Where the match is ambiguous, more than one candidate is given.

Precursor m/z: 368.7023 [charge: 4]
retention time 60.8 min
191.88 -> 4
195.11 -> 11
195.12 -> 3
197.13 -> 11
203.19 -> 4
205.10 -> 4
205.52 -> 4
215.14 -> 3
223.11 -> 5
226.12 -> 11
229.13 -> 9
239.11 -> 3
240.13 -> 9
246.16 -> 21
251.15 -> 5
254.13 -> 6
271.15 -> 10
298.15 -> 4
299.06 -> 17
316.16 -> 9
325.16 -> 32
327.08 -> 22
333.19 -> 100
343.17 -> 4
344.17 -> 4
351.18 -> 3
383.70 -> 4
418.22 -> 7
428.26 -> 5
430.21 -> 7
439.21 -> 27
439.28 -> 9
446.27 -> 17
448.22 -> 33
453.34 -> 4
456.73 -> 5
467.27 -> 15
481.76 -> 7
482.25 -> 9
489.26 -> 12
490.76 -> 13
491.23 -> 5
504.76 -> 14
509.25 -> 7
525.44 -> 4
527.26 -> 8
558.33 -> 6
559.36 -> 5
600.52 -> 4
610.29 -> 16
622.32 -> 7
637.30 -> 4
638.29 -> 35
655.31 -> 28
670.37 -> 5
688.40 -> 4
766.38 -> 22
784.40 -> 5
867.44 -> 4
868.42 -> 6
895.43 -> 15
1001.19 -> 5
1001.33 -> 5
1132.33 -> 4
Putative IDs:
#1 EGRPSEKEILSAR - 99%
Calculated monoisotopic mass: 1470.7791 Da; Precursor mass error: +0.7 ppm; Cleavages seen: 7 of 12; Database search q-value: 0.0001; From protein: Polyribonucleotide nucleotidyltransferase (pnp, Q8KBY3); Position in protein: 81-93; Organism: Chlorobaculum tepidum; Order not shown by the fragments: E1-R3, P4-S5, E6-K7, A12-R13
What each peak is: {"229.13": "y(2)-NH3", "246.16": "y(2)", "316.16": "y(3)-NH3", "325.16": "b(3)-H2O", "333.19": "y(3)", "343.17": "b(3)", "383.70": "b(7)-H2O 2+", "428.26": "y(4)-H2O", "446.27": "y(4)", "448.22": "b(8)-H2O 2+", "504.76": "b(9)-H2O 2+", "509.25": "b(5)-H2O", "527.26": "b(5)", "559.36": "y(5)", "638.29": "b(6)-H2O", "688.40": "y(6)", "766.38": "b(7)-H2O", "784.40": "b(7)", "895.43": "b(8)-H2O"}

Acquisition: The sample originates from Chlorobaculum tepidum TLS. The enzyme used for digestion was trypsin. Fragmentation used: HCD.